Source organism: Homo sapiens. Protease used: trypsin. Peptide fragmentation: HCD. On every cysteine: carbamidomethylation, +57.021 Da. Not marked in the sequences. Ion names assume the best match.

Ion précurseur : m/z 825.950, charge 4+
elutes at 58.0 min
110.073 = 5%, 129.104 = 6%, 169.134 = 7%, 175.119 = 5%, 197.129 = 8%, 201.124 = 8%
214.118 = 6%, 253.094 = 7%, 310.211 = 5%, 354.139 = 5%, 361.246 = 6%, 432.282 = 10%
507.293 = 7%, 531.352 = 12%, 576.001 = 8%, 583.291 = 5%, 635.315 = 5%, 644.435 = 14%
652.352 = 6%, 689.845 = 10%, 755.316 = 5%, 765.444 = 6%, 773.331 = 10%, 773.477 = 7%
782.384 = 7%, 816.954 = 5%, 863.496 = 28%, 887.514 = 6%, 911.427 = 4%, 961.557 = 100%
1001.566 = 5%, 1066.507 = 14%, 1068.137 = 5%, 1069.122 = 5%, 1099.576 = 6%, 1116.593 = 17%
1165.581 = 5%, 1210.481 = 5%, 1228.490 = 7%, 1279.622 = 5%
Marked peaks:
961.557: y18++
863.496: y16++
1066.507: b10+
689.845: b13++
773.331: b7+
201.124: int. IS
197.129: int. PV
576.001: y16+++
169.134: int. PV-CO
507.293: int. PPVVN
652.352: y12++
214.118: int. VN
1279.622: b12+
175.119: y1+
755.316: b7-H2O+
583.291: b11++
1165.581: b11+
310.211: int. PVL
Interpretation: DSDKPETPPVVNVPVPVLIGPISGMSRPFVR via the M+1 peak
ID confidence: 90%
Other candidates: none close
Mods: none | Chemical formula: C149H243N39O43S | Matched intensity: 61% | Observed mass: 3299.771 Da (M+1 peak) | Stretches of unproven order: D1-T7, P8-V10, P14-V15, P16-I19, G20-V30